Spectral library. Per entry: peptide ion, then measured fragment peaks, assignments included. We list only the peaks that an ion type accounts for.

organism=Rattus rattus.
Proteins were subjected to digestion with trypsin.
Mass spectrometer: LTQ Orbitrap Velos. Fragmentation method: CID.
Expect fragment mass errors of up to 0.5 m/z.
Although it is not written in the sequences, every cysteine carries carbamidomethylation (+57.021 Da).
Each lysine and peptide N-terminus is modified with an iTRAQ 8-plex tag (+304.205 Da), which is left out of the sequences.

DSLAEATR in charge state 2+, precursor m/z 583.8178
347.36/23 (y3);420.39/100 (b1);421.26/15 (b1 13C);507.28/15 (b2);530.27/24 (y5-NH3);
547.24/18 (y5);602.31/27 (b3-H2O);747.47/94 (y7);748.46/30 (y7 13C);820.47/20 (b5)
Probability: 0.95

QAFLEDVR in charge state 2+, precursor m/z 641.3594
274.29/78 (y2);433.39/17 (b1);504.37/8 (b2);651.45/6 (b3);764.56/6 (b4);
778.52/8 (y6);849.57/17 (y7);850.70/5 (y7 13C);893.59/8 (b5);1008.63/100 (b6);
1009.60/43 (b6 13C)
Probability: 0.99

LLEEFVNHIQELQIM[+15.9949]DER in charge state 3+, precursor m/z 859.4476
304.22/59 (y2);418.37/31 (b1);531.36/17 (b2);644.04/100 (b8++);660.47/19 (b3);
700.63/41 (b9++);764.69/41 (b10++);789.57/34 (b4);790.57/21 (b4 13C);807.40/26 (y6);
829.21/53 (b11++);885.78/23 (b12++);920.56/25 (y7);936.65/35 (b5);949.71/59 (b13++);
1035.69/44 (b6);1036.73/19 (b6 13C);1049.65/31 (y8);1080.01/21 (y17++ or b15++);1136.97/43 (b16++);
1149.65/78 (b7);1150.70/37 (b7 13C);1177.57/70 (y9);1178.65/43 (y9 13C);1290.67/28 (y10)
Probability: 0.99